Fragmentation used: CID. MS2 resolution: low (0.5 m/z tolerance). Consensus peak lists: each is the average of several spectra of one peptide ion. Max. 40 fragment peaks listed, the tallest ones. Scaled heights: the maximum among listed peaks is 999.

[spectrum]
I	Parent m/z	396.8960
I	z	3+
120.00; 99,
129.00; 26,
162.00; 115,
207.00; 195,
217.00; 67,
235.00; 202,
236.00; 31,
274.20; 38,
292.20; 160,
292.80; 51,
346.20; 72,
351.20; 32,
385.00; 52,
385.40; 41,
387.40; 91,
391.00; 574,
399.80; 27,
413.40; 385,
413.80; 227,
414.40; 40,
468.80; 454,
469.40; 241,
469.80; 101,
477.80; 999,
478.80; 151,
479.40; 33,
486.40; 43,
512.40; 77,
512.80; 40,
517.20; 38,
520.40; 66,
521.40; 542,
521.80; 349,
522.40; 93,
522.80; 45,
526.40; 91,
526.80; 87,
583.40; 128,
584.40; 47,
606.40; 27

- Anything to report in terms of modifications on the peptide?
  No, none to report.

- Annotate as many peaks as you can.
  y9++ 477.80
precursor-H2O+++ 391.00
y10++ 521.40
y8++ 413.40
b2+ 235.00
a2+ 207.00
y5++ 292.20
y5+ 583.40
imm. F 120.00
y3+ 387.40
b2-H2O+ 217.00
y7++ 385.00
y5+ 13C 584.40
y4+ 486.40
y2+ 274.20
b6+ 606.40

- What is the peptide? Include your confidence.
  FSEGGKPVIVR, 0.99